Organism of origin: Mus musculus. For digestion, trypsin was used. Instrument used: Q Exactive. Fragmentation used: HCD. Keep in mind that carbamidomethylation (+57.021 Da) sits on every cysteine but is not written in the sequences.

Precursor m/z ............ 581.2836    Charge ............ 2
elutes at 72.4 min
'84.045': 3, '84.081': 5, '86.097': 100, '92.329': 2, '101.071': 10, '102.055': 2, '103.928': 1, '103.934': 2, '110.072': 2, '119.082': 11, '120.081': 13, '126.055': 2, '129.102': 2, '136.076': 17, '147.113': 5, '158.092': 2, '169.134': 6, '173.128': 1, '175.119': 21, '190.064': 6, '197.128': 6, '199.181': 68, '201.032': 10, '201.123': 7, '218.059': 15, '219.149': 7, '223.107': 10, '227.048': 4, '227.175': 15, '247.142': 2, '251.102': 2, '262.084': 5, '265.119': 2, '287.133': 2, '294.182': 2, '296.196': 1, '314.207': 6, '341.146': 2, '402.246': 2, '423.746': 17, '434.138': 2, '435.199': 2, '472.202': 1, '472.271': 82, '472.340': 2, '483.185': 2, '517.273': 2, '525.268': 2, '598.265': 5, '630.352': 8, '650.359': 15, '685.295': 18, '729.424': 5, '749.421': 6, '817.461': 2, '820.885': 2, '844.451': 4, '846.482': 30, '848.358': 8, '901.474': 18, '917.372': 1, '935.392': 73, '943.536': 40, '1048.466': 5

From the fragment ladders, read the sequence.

The precursor's neutral mass is 1160.553 Da, given m/z 581.2836 and charge 2+.

y series, reading in from the C-terminus, initial value water plus a proton (19.018):
y1 175.119: +156.101 = R
y3 435.199: +260.080 = perhaps E + M (order unknown)
y4 598.265: +163.066 = Y
y5 685.295: +87.030 = S
y6 848.358: +163.063 = Y
y7 935.392: +87.034 = S
y8 1048.466: +113.074 = L/I
Delta (MH+ - last y): 113.09 = L/I

b ions read from the N-terminal end; the starting point is a proton (1.007):
b2 227.175: +226.168 = a mass that would fit L/I + L/I
b3 314.207: +87.032 = S

These steps get as far as LLSYSY(260.080 Da)R, leaving the gaps open. Read L as L or I.

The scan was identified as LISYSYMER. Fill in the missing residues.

260.080: ME, 260.083 by calculation
Peptide mass: 1160.554 Da (calculated).

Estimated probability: 99%
Ions assigned: imm(L/I) 86.097 | y(7) 935.392 | a(2) 199.181 | y(1) 175.119 | y(5) 685.295 | imm(Y) 136.076 | b(2) 227.175 | internal SY-28 223.107 | y(6) 848.358 | internal IS 201.123 | b(3) 314.207 | y(4) 598.265 | y(8) 1048.466 | imm(E-18) 84.045 | internal SY 251.102 | y(3) 435.199 | y(1)-17 158.092 | y(2)-17 287.133 | imm(E) 102.055 | internal IS-28 173.128 | y(7)-18 917.372 | b(3)-18 296.196